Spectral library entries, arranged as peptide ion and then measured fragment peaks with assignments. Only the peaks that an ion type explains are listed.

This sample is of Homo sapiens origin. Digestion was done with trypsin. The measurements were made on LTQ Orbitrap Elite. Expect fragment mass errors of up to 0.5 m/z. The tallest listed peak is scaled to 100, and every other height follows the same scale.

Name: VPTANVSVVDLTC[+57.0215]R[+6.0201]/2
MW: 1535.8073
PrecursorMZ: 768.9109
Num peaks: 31
270.3 3 a3
369.2 6 b4
442.2 9 y3
466.2 12 b5-NH3
483.2 20 b5
484.2 6 b5 iso1
554.3 11 a6
555.3 41 y4
556.2 10 y4 iso1
565.4 6 b6-NH3
582.3 15 b6
670.3 23 y5
719.8 62 y13²⁺
750.4 20 b8-H2O
751.4 24 b8-NH3 or y6-H2O
759.9 29 parent-H2O²⁺
867.4 5 b9
868.5 20 y7
869.5 6 y7 iso1
955.5 100 y8
956.5 30 y8 iso1
982.5 14 b10
1054.5 22 y9
1067.7 5 a11
1168.6 20 y10
1169.8 9 y10 iso1
1179.5 3 b12-NH3
1239.6 8 y11
1240.6 5 y11 iso1
1340.7 15 y12
1341.9 8 y12 iso1
Est. probability: 99%

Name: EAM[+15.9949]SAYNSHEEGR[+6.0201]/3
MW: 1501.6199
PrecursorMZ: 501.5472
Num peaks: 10
330.0 33 b3-H2O
360.6 16 y6²⁺
367.2 7 y3
417.1 16 b4-H2O
417.8 38 y7²⁺
434.9 41 y11³⁺ or b4
535.0 31 y9²⁺
578.3 100 y10²⁺
651.8 29 y11²⁺
720.3 10 y6
Est. probability: 99%

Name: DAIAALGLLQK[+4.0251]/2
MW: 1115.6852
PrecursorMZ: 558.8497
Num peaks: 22
187.1 9 b2
262.1 16 y2-NH3
279.1 12 y2
300.1 34 b3
371.2 33 b4
392.3 32 y3
414.3 12 a5
442.2 70 b5
443.3 12 b5 iso1
465.9 50 y9²⁺
505.4 39 y4
550.0 76 parent-H2O²⁺
612.3 32 b7
675.5 55 y6
725.4 29 b8
746.6 58 y7
817.6 100 y8
818.8 7 y8 iso1
838.5 26 b9
930.7 7 y9
966.6 23 b10
967.5 6 b10 iso1
Est. probability: 99%

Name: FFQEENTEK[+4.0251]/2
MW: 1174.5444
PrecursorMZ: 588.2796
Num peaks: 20
267.1 25 a2
295.0 16 b2
423.3 12 b3
441.1 19 y7²⁺
495.1 9 y4
514.9 14 y8²⁺
552.3 14 b4
579.0 100 parent-H2O²⁺
624.3 12 y5
681.3 3 b5
753.3 32 y6
754.3 9 y6 iso1
863.4 6 y7-H2O
864.4 11 y7-NH3
865.4 3 y7-NH3 iso1
879.3 4 b7-NH3
881.4 49 y7
882.4 17 y7 iso1
1028.4 3 y8
1029.5 2 y8 iso1
Est. probability: 99%

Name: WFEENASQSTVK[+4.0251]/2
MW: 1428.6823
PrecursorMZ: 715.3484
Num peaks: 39
250.2 5 y2
306.2 37 a2
334.1 24 b2
351.2 8 y3
438.3 26 y4
439.3 10 y4 iso1
463.2 18 b3
566.4 15 y5
567.4 6 y5 iso1
575.3 10 b4-NH3
592.3 20 b4
653.5 63 y6
654.4 19 y6 iso1
706.6 89 parent-H2O²⁺
724.5 20 y7
759.5 5 b6-H2O
760.4 18 b6-NH3
761.4 10 b6-NH3 iso1
777.4 12 b6
778.5 7 b6 iso1
838.6 41 y8
839.6 20 y8 iso1
847.4 8 b7-NH3
949.5 8 y9-H2O
967.6 43 y9
968.7 24 y9 iso1
975.5 6 b8-NH3
992.5 7 b8
1062.6 5 b9-NH3
1078.6 7 y10-H2O
1079.6 9 b9 or y10-NH3
1096.6 100 y10
1097.6 53 y10 iso1
1162.6 2 b10-H2O
1243.7 12 y11
1244.6 11 y11 iso1
1261.6 4 b11-H2O
1279.6 5 b11
1280.7 3 b11 iso1
Est. probability: 99%